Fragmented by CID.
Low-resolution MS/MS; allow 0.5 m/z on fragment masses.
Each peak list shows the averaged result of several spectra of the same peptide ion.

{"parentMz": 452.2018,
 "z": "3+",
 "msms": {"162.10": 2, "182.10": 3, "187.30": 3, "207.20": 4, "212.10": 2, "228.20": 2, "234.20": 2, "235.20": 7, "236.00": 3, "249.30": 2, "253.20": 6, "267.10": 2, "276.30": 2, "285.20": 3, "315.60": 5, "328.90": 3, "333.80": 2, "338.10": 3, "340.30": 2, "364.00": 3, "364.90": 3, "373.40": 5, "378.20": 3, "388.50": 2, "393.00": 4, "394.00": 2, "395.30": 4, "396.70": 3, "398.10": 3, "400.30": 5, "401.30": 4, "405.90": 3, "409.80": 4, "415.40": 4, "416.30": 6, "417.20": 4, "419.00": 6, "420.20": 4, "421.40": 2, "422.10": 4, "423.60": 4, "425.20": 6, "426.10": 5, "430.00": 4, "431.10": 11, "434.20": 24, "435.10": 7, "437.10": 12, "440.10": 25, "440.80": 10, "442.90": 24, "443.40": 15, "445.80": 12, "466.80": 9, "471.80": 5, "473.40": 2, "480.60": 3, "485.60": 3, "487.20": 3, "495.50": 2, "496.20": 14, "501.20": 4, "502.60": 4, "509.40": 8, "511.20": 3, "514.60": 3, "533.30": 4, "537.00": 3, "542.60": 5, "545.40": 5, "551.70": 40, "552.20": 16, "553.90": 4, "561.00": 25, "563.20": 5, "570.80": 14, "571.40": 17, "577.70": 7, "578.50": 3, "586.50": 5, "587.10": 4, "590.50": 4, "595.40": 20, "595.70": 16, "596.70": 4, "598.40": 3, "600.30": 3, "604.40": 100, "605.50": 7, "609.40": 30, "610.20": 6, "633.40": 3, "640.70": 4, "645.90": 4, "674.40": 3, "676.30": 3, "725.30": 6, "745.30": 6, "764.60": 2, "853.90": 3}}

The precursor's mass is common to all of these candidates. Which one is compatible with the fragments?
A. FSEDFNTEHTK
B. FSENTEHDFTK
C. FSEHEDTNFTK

C; FSEHEDTNFTK.

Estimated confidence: 99%
Ion assignments:
395.30 → y3
509.40 → y4
496.20 → y8(2+)
561.00 → y9(2+)
604.40 → y10(2+)
235.20 → b2
501.20 → b4
745.30 → b6
595.40 → y10-H2O(2+)